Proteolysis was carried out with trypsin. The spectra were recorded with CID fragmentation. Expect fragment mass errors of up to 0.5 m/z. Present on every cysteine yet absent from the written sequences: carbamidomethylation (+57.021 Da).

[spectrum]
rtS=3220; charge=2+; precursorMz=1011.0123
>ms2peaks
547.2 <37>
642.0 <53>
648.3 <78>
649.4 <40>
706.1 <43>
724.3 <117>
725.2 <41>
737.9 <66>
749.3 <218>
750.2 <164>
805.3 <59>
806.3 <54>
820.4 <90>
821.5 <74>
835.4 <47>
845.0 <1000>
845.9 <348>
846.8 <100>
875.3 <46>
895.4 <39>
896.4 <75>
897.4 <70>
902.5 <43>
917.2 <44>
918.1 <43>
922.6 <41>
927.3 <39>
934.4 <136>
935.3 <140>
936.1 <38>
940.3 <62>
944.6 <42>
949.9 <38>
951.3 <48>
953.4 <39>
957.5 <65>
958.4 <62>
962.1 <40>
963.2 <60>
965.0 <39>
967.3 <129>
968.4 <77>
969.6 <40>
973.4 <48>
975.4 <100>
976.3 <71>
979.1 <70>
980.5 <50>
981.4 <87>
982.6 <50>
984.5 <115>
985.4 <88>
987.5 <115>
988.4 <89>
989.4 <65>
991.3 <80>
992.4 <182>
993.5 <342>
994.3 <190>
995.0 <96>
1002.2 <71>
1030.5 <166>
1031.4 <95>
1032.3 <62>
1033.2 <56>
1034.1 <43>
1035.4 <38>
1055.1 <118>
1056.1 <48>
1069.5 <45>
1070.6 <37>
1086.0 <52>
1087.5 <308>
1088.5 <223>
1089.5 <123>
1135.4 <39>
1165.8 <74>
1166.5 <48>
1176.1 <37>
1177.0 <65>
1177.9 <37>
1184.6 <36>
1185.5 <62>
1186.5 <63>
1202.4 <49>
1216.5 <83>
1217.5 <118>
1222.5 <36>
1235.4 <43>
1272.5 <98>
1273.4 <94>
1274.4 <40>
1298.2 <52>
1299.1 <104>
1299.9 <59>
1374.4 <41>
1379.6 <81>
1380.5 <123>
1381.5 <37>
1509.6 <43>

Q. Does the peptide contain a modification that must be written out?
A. Nope.

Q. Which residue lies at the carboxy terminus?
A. Arginine, written R.

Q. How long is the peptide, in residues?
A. A total of 19 residues.

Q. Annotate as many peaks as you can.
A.
* 547.2 = y5
* 648.3 = y6 +T
* 749.3 = y7 +T
* 820.4 = y8 +A
* 1030.5 = y10 +PL
* 1087.5 = y11 +G
* 1216.5 = y12 +E
* 1379.6 = y13 +Y
* 805.3 = b7
* 934.4 = b8 +E
* 991.3 = b9 +G
* 1272.5 = b12 +PLA
* 1069.5 = y11-H2O
* 917.2 = b8-NH3
* 973.4 = b9-H2O
* 1184.6 = b11-NH3
* 649.4 = y6 M+1
* 1031.4 = y10 M+1
* 1273.4 = b12 M+1

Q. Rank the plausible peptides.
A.
#1 VVDAQEYEGPLATTSSVVR, probability 0.99

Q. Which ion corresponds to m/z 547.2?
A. mz=547.2; ion=y5; description=the last 5 residues (SSVVR), charge 1+

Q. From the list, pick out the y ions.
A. y5, y6, y7, y8, y10, y11, y12 and y13.

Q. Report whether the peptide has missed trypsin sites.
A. Zero.